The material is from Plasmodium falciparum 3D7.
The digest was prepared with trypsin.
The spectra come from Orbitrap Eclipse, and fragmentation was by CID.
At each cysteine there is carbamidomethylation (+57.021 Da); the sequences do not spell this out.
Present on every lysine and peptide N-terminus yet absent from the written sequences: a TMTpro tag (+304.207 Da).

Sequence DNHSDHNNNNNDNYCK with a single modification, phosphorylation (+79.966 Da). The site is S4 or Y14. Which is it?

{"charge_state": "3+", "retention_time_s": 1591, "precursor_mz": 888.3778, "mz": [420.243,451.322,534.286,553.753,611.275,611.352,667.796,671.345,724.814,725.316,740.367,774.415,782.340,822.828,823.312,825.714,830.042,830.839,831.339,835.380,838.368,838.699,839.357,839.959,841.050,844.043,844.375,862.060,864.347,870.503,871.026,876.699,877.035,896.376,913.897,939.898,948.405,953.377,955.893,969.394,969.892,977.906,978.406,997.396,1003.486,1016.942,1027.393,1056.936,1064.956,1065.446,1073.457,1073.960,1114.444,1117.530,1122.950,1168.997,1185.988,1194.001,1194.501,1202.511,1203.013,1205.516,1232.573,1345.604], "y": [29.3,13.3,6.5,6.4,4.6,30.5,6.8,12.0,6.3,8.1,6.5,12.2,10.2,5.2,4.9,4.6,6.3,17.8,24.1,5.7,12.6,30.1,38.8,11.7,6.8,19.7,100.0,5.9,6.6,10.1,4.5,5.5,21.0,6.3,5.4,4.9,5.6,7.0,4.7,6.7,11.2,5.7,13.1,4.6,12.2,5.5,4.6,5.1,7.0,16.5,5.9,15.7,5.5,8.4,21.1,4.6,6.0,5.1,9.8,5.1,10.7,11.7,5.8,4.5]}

The site is S4, and the peptide is written DNHS(+79.97)DHNNNNNDNYCK. y3 at 774.415, y5 at 1003.486 and y6 at 1117.530 can be matched with the modification on S4, but not with it on Y14.

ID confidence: 0.99
Fragment annotation: [(420.243, "b1"), (451.322, "y1"), (534.286, "b2"), (553.753, "b7-H3PO4++"), (611.352, "y2"), (667.796, "b9-H3PO4++"), (671.345, "b3"), (724.814, "b10-H3PO4++"), (725.316, "b10-H3PO4++ isotope"), (740.367, "b4-H3PO4"), (774.415, "y3"), (839.357, "b12-H3PO4++"), (896.376, "b13-H3PO4++"), (953.377, "b5"), (977.906, "b14-H3PO4++"), (978.406, "b14-H3PO4++ isotope"), (1003.486, "y5"), (1073.457, "y15-H3PO4++"), (1117.530, "y6"), (1345.604, "y8")]